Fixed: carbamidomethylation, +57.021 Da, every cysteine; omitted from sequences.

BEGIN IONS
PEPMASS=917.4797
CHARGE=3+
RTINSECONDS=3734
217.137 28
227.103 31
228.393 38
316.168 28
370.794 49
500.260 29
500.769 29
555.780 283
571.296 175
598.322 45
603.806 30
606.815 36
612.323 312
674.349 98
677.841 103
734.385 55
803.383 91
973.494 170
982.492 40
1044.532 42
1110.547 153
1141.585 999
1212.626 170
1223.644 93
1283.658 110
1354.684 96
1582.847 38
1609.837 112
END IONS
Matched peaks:
227.103 int PE
316.168 int MLA
555.780 b10 2+
571.296 y11 2+
603.806 b11-NH3 2+
606.815 y12 2+
612.323 b11 2+
674.349 y6
677.841 b12 2+
734.385 b13 2+
803.383 y7
973.494 y9
982.492 b9
1044.532 y10
1110.547 b10
1141.585 y11
1212.626 y12
1223.644 b11
1283.658 y13
1354.684 b12
1609.837 b15
Assignment: ANATRPEIEQIMLAAPAGLEGEALER (0.90)
PTMs: none
Calculated mass: 2749.4069 Da
Precursor error: +3.8 ppm
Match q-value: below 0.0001
Observed mass: 2749.417 Da
Order not fixed by the main ion series: A1-E9, G18-L19, G21-R26

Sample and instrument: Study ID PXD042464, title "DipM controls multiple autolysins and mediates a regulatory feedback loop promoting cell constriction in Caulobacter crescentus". Species of origin: Caulobacter vibrioides. Sample conditions: strain: NA1000 derivative; material: cells; extract: anti-FLAG co-immunoprecipitation after formaldehyde crosslinking. The protease used was trypsin. Instrument used: Q Exactive Plus. Fragmentation used: HCD.